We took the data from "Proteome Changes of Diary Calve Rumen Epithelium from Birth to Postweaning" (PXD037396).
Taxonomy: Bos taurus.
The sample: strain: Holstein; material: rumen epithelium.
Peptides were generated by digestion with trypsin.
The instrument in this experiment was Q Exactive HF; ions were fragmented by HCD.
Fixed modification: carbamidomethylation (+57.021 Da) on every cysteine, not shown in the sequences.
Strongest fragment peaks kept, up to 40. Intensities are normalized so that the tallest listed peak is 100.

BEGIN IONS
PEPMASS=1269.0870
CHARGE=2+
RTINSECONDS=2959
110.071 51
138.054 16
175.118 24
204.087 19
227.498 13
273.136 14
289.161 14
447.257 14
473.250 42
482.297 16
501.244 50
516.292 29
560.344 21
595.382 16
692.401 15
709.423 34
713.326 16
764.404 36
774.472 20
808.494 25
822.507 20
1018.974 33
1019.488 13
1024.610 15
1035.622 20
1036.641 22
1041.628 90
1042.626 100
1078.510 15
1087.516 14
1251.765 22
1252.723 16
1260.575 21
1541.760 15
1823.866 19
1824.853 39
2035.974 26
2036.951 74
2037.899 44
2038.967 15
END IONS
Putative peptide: VTYHPDGPEGQ(deam)AYEIDFTPPFR
ID confidence: likely, 65%
Alternatives: VTYHPDGPEGQAYEIDFTPPFR isolated at M+1 (long shot, 10%); anything else (long shot, 25%)
Either deamidation, or the instrument picked a heavier isotope.
Fragment annotation (top candidate): immonium H 110.071, y1 175.118, a4 473.250, b4 501.244, y4 516.292, b6 713.326, y6 764.404, y18++ 1018.974, y19-H2O++ 1078.510, y19++ 1087.516, parent-NH3++ 1260.575, y16 1824.853, y18 2036.951